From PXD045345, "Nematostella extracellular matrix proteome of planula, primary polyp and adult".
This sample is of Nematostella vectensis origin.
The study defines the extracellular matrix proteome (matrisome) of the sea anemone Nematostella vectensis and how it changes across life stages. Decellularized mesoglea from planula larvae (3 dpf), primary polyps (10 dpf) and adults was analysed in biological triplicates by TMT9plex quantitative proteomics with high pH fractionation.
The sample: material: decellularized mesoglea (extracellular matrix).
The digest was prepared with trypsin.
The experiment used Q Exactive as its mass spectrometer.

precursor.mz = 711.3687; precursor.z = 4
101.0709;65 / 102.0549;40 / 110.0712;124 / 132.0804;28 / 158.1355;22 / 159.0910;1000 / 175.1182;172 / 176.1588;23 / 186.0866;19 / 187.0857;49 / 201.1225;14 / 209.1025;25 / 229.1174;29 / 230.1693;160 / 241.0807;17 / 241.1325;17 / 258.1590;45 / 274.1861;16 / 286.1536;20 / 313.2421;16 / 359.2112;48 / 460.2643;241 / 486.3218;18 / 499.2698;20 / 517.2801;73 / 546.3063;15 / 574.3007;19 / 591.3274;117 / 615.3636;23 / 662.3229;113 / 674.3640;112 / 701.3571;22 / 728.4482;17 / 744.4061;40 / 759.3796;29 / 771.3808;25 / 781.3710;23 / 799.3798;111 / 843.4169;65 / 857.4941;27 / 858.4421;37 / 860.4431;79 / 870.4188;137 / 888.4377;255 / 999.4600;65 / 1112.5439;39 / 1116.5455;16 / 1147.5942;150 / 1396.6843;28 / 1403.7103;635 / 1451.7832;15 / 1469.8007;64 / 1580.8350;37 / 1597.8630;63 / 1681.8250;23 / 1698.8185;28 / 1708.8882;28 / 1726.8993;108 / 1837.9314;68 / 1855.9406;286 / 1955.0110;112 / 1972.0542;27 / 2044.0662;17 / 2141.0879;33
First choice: [TMT6plex]-ETGGQWVEEQK[TMT6plex]LEAHSDWVR
Confidence: 99%
Mods: a TMT 6/10/11-plex tag on the N-terminus and a TMT 6/10/11-plex tag on K11
Elemental formula: C120[13C]8H194N32[15N]2O39
Calculated mass: 2841.4452 Da
Share of listed intensity explained: 68%
Backbone bonds with an ion: 16 of 19
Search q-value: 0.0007
Source protein: Protein SEC13 homolog (NEMVEDRAFT_v1g243846, A7S9W6)
Species: Nematostella vectensis
Measured neutral mass: 2841.446 Da
Labelled peaks: immonium Q = 101.0709, immonium E = 102.0549, immonium H = 110.0712, immonium W = 159.0910, y1 = 175.1182, internal-GQ = 186.0866, internal-VE-28 = 201.1225, internal-AH = 209.1025, internal-VE = 229.1174, tag ion = 230.1693, internal-WV-28 = 258.1590, y2 = 274.1861, internal-WV = 286.1536, b1 = 359.2112, internal-QK[TMT6plex] = 486.3218, b3-18 = 499.2698, b3 = 517.2801, a4 = 546.3063, b4 = 574.3007, internal-EQK[TMT6plex] = 615.3636, y5 = 662.3229, internal-EQK[TMT6plex]L = 728.4482, internal-EEQK[TMT6plex] = 744.4061, y6-18 = 781.3710, y6 = 799.3798, a6 = 860.4431, y7 = 870.4188, b6 = 888.4377, y8 = 999.4600, y9 = 1112.5439, b8 = 1116.5455, y10-18 = 1451.7832, y10 = 1469.8007, y11-17 = 1580.8350, y11 = 1597.8630, y12-18 = 1708.8882, y12 = 1726.8993, y13-18 = 1837.9314, y13 = 1855.9406, y14 = 1955.0110, b14 = 2044.0662, y15 = 2141.0879